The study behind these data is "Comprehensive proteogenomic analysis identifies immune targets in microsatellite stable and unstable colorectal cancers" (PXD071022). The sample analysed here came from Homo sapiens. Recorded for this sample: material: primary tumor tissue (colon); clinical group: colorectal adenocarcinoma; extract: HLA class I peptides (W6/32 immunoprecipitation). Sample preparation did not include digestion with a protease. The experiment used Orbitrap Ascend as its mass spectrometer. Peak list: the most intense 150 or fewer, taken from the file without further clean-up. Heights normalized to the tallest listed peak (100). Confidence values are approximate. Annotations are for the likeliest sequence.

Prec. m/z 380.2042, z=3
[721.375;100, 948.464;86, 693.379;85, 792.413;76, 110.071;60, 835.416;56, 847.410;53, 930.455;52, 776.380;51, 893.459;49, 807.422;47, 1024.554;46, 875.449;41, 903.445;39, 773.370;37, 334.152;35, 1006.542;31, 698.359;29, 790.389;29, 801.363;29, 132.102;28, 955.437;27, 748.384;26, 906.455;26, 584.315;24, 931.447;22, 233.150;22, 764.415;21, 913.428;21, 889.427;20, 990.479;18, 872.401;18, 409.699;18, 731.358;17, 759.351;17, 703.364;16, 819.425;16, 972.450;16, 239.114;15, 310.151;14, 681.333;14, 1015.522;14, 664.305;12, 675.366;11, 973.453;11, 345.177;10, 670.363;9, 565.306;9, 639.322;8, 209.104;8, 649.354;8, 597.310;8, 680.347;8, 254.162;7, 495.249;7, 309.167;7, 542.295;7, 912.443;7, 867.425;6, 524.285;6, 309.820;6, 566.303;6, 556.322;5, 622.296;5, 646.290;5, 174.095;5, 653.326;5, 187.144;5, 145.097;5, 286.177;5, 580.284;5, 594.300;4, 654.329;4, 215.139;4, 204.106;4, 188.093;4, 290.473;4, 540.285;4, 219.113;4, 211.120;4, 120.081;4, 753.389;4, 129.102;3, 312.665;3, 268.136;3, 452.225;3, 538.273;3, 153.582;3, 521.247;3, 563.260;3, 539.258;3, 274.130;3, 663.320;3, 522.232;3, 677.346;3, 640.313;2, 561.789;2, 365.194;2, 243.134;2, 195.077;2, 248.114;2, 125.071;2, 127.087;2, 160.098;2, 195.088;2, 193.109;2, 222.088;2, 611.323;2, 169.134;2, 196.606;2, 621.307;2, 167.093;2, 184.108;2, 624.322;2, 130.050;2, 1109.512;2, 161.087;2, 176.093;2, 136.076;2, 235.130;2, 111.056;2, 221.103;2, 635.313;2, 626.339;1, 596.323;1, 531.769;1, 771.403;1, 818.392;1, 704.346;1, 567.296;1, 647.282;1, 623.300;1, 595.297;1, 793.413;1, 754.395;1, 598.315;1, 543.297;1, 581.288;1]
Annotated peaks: 132.102: y1+ +L, 233.150: y2+ +T, 542.295: y5+ +THA, 771.403: y7+ +TQ, 1024.554: y9+ +PR, 235.130: b4++, 597.310: b5+ +Q, 698.359: b6+ +T, 835.416: b7+ +H, 906.455: b8+ +A, 215.139: y2-H2O+, 286.177: y3-H2O+, 524.285: y5-H2O+, 653.326: y6-NH3+, 753.389: y7-H2O+, 1006.542: y9-H2O+, 195.077: b2-NH3+, 176.093: b3-NH3++, 452.225: b4-NH3+, 580.284: b5-NH3+, 680.347: b6-H2O+, 681.333: b6-NH3+, 818.392: b7-NH3+, 409.699: b7-NH3++, 889.427: b8-NH3+, 990.479: b9-NH3+, 495.249: b9-H2O++, 184.108: a2+, 670.363: a6+, 807.422: a7+, 310.151: internal THA, 584.315: internal PRTQT, 721.375: internal PRTQTH, 110.071: immonium H, 543.297: y5+ isotope, 581.288: b5-NH3+ isotope, 598.315: b5+ isotope, 654.329: y6-NH3+ isotope, 754.395: y7-H2O+ isotope
Proposed sequence: NPRTQTHATL
Reliability: high, 99%
Next best: none close
Chemical formula: C47H79N17O16
Share of listed intensity explained: 35%
Backbone bonds with an ion: 8 of 9
Organism: Homo sapiens
Measured neutral mass: 1137.591 Da
Residues the ladder does not order: P2-R3